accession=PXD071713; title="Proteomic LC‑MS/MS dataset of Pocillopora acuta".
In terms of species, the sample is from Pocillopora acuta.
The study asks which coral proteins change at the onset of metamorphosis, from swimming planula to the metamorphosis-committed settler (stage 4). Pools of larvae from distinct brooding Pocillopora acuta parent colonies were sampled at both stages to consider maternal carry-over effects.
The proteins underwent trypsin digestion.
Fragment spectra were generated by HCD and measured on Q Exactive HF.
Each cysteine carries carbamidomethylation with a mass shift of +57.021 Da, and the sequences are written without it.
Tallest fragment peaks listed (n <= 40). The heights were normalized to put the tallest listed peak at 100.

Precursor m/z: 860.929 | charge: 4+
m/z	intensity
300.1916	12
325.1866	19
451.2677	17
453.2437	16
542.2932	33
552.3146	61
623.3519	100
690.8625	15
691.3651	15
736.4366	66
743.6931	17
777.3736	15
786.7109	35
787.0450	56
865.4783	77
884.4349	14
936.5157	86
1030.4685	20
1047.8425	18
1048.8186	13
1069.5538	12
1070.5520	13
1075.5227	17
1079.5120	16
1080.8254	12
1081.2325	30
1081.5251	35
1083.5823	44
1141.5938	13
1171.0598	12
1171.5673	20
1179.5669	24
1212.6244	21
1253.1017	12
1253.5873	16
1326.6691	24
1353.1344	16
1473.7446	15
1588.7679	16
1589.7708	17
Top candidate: SLVDQNSIDKHAFFLHDFNEFAELATYIR, 90%
Modifications: none
Elemental formula: C158H230N40O47
Bonds covered: 12 of 28
Measured neutral mass: 3439.687 Da
Peak identities:
300.1916	12	b3
325.1866	19	n/a
451.2677	17	y3
453.2437	16	n/a
542.2932	33	y9(2+)
552.3146	61	y4
623.3519	100	y5
690.8625	15	n/a
691.3651	15	n/a
736.4366	66	y6
743.6931	17	b19(3+)
777.3736	15	n/a
786.7109	35	b20(3+)
787.0450	56	b20(3+) isotope
865.4783	77	y7
884.4349	14	n/a
936.5157	86	y8
1030.4685	20	n/a
1047.8425	18	y26(3+)
1048.8186	13	n/a
1069.5538	12	n/a
1070.5520	13	n/a
1075.5227	17	n/a
1079.5120	16	n/a
1080.8254	12	n/a
1081.2325	30	n/a
1081.5251	35	n/a
1083.5823	44	y9
1141.5938	13	n/a
1171.0598	12	n/a
1171.5673	20	n/a
1179.5669	24	b20(2+)
1212.6244	21	y10
1253.1017	12	b21(2+)
1253.5873	16	n/a
1326.6691	24	y11
1353.1344	16	b23(2+)
1473.7446	15	y12
1588.7679	16	y13
1589.7708	17	y13 isotope